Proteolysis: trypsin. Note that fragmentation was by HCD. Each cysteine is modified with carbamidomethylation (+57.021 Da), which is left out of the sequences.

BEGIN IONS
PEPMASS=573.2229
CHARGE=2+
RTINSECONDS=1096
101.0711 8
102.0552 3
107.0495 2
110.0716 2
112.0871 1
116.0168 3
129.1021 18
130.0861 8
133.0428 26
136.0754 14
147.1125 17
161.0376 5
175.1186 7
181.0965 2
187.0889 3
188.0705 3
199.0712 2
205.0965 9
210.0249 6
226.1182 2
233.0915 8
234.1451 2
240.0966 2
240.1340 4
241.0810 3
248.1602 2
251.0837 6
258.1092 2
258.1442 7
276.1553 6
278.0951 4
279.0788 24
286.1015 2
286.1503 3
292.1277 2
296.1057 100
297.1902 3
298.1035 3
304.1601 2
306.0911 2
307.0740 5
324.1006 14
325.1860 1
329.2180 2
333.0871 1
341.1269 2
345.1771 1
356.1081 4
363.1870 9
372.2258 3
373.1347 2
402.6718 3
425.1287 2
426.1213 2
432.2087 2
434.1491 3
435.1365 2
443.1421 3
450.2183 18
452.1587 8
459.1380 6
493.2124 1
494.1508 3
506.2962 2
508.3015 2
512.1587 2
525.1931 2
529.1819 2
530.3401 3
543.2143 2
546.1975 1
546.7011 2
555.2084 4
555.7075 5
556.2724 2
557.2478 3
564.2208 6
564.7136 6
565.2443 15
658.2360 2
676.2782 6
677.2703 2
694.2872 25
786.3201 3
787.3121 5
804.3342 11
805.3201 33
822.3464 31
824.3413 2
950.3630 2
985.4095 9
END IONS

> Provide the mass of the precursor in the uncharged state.
Using (m/z − 1.00728) × 2, the mass is 1144.431 Da.

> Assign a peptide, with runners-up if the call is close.
1) CYQEDSSEK | 0.99

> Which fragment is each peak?
101.0711 is Q immonium, 102.0552 is E immonium, 129.1021 is y1-H2O, 130.0861 is y1-NH3, 133.0428 is a1, 136.0754 is Y immonium, 147.1125 is y1, 240.0966 is int(QE-H2O), 258.1092 is int(QE), 258.1442 is y2-H2O, 276.1553 is y2, 292.1277 is int(YQ), 296.1057 is a2, 306.0911 is b2-H2O, 324.1006 is b2, 345.1771 is y3-H2O, 363.1870 is y3, 373.1347 is int(QED), 402.6718 is y7-H2O^2, 432.2087 is y4-H2O, 434.1491 is b3-H2O, 435.1365 is b3-NH3, 450.2183 is y4, 452.1587 is b3, 493.2124 is y8^2, 564.2208 is parent-H2O^2, 564.7136 is parent-NH3^2, 565.2443 is y5, 676.2782 is y6-H2O, 694.2872 is y6, 804.3342 is y7-H2O, 805.3201 is y7-NH3, 822.3464 is y7, 985.4095 is y8

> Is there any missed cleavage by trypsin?
Zero.

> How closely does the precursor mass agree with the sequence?
With a calculated m/z of 573.2244, the error comes to -2.6 ppm.